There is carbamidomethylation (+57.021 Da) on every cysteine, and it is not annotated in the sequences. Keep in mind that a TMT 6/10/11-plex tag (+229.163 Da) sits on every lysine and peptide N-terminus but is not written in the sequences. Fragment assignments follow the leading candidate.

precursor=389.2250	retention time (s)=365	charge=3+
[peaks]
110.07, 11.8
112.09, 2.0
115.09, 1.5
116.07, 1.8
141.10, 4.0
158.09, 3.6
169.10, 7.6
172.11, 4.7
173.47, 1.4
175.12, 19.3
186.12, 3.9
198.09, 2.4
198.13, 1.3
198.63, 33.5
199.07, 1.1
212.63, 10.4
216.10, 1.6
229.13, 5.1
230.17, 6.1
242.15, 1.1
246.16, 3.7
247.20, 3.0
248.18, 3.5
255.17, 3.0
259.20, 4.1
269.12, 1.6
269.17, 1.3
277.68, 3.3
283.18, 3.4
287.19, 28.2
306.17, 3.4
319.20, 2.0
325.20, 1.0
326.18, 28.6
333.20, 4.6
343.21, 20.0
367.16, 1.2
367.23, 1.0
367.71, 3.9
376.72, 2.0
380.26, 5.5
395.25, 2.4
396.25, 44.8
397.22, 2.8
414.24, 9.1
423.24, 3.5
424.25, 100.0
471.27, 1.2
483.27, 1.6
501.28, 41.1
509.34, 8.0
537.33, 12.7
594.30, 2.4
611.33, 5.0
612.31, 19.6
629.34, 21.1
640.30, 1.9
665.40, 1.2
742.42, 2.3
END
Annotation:
mz,ion
175.12,y1 +R
246.16,y2 +A
343.21,y3 +P
172.11,y3²⁺
414.24,y4 +A
501.28,y5 +S
629.34,y6 +Q
742.42,y7 +I
287.19,b1 +G
424.25,b2 +H
212.63,b2²⁺
537.33,b3 +I
269.17,b3²⁺
665.40,b4 +Q
333.20,b4²⁺
376.72,b5²⁺ +S
158.09,y1-NH3
229.13,y2-NH3
325.20,y3-H2O
326.18,y3-NH3
397.22,y4-NH3
483.27,y5-H2O
611.33,y6-H2O
612.31,y6-NH3
306.17,y6-H2O²⁺
367.71,b5-H2O²⁺
259.20,a1
396.25,a2
509.34,a3
141.10,internal AP-CO
169.10,internal AP
198.09,internal QS-H2O
216.10,internal QS
242.15,internal IQ
110.07,immonium H
112.09,immonium R-NH3
230.17,tag ion
First choice: GHIQSAPAR, probability 0.99
Formula: C47[13C]4H85N16[15N]O14
Monoisotopic mass: 1164.6566 Da
Precursor mass error: -3.0 ppm
Matched intensity: 84%
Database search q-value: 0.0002
Source protein: Cytochrome c oxidase polypeptide V (CTHT_0001220, G0RZ05)
Protein positions: 157-165
Order not fixed by the main ion series: none

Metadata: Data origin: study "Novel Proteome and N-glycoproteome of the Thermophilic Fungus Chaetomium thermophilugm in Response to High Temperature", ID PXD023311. In terms of species, the sample is from Thermochaetoides thermophila. Recorded for this sample: strain: CGMCC 3.17990; material: mycelium; medium: CCM medium; time: 3 days growth; temperature: 30, 50 and 55 °C mixed in one TMT set; fraction: 10. Protease: trypsin. These are HCD spectra acquired on Q Exactive Plus.